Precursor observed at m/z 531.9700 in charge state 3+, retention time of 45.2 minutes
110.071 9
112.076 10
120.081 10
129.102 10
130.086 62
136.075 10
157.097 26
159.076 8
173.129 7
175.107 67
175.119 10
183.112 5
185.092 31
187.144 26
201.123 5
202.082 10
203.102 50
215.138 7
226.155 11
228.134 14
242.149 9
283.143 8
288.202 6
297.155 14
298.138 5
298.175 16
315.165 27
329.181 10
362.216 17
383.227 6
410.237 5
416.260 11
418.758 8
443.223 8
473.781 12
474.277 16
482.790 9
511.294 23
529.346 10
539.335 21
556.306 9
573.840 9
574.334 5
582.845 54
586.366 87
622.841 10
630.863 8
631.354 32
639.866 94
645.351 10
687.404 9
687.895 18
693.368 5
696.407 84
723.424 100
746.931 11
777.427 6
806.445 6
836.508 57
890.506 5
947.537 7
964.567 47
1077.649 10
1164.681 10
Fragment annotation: y1 at 175.119 | y2 at 288.202 | y3 at 416.260 | y4 at 529.346 | y5 at 586.366 | y6 at 723.424 | y6 2+ at 362.216 | y7 at 836.508 | y7 2+ at 418.758 | y8 at 964.567 | y8 2+ at 482.790 | y9 at 1077.649 | y10 at 1164.681 | y10 2+ at 582.845 | y11 2+ at 639.866 | y12 2+ at 696.407 | y13 2+ at 746.931 | b2 at 203.102 | y8-NH3 at 947.537 | y8-NH3 2+ at 474.277 | y10-H2O 2+ at 573.840 | y10-NH3 2+ at 574.334 | y11-H2O 2+ at 630.863 | y11-NH3 2+ at 631.354 | y12-H2O 2+ at 687.404 | y12-NH3 2+ at 687.895 | b2-H2O at 185.092 | b3-H2O at 298.175 | a2 at 175.107 | SL-CO internal at 173.129 | SL-H2O internal at 183.112 | TL-CO internal at 187.144 | SL internal at 201.123 | NS internal at 202.082 | TL internal at 215.138 | LN internal at 228.134 | LQ internal at 242.149 | LNS-H2O internal at 297.155 | LNS internal at 315.165 | TLN internal at 329.181 | NSLQ internal at 443.223 | H immonium at 110.071
Possible sequences:
- TTLNSLQLHGLQLR [0.90]
Modified residues: none; Elemental formula: C69H120N22O21; Precursor error: -7.3 ppm; Matched intensity: 79%; Bond coverage: 13 of 13; Protein: RNA cytosine C(5)-methyltransferase NSUN2 (NSUN2, Q08J23); Position in protein: 288-301; Precursor neutral mass: 1592.888 Da; Order not shown by the fragments: none

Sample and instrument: The specimen is from Homo sapiens. Fragment ions were generated by HCD.